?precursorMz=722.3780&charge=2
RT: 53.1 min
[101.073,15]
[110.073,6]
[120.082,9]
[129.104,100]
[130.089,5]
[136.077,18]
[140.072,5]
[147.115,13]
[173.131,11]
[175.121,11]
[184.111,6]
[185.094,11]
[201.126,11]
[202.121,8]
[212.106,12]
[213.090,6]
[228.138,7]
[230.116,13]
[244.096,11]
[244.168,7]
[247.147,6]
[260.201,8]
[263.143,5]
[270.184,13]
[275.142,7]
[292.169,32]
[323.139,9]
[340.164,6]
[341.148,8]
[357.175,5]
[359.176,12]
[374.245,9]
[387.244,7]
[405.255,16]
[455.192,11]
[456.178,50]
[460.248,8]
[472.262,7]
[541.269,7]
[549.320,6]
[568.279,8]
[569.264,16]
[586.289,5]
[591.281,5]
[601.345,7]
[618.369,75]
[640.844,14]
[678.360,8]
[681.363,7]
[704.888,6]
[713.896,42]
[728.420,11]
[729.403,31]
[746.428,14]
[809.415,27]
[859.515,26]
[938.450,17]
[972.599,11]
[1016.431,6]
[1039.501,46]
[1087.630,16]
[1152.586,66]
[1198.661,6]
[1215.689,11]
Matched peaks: 175.121 y1, 549.320 y4, 678.360 y5, 938.450 y7, 1039.501 y8, 1152.586 y9, 640.844 y10++, 292.169 b2, 405.255 b3, 568.279 y9-NH3++, 275.142 b2-NH3, 387.244 b3-H2O, 120.082 imm(F), 136.077 imm(Y)
Top candidate: YKLTEMENLFR
Match probability: 0.99
PTMs: none | Formula: C65H102N16O19S | Share of listed intensity explained: 27% | Cleavages seen: 7 of 10 | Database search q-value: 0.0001 | Source protein: Kinase (KII88_00215, A0AB35FXA8) | Position in protein: 76-86 | Species: Leuconostoc gelidum

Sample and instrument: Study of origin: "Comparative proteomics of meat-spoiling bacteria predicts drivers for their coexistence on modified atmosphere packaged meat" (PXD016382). Sample conditions: material: bacterial cells; medium: meat simulation medium; time: exponential growth phase. The enzyme used for digestion was trypsin. Tandem mass spectra were obtained on Q Exactive HF-X by means of HCD fragmentation.